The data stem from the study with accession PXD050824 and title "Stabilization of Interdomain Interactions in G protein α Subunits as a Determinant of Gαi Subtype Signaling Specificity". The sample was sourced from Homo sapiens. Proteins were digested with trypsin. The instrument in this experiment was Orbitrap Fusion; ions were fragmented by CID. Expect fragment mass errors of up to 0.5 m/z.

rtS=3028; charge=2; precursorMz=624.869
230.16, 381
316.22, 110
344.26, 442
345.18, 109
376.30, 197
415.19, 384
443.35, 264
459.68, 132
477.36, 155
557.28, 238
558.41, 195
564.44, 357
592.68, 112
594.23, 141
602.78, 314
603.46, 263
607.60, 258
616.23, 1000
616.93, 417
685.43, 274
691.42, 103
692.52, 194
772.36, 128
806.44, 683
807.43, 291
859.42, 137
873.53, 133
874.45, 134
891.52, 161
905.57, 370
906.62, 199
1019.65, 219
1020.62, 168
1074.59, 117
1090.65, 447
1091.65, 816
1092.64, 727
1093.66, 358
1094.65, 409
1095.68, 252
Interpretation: (+229.16)-NVNQSTK(+229.16) - almost certain, 99%
Molecular formula: C47[13C]8H95N13[15N]2O17 | From protein: ORC ubiquitin ligase 1 (OBI1, Q5W0B1) | Position in protein: 702-708 | Organism: Homo sapiens | Observed mass: 1247.723 Da
Fragment annotation: a1 (316.22); b1 (344.26); y1 (376.30); a2 (415.19); b2 (443.35); y2 (477.36); b3 (557.28); y3 (564.44); prec-H2O 2+ (616.23); b4 (685.43); y4 (692.52); b5 (772.36); y5 (806.44); y5 13C (807.43); b6 (873.53); y6 (905.57); y6 13C (906.62)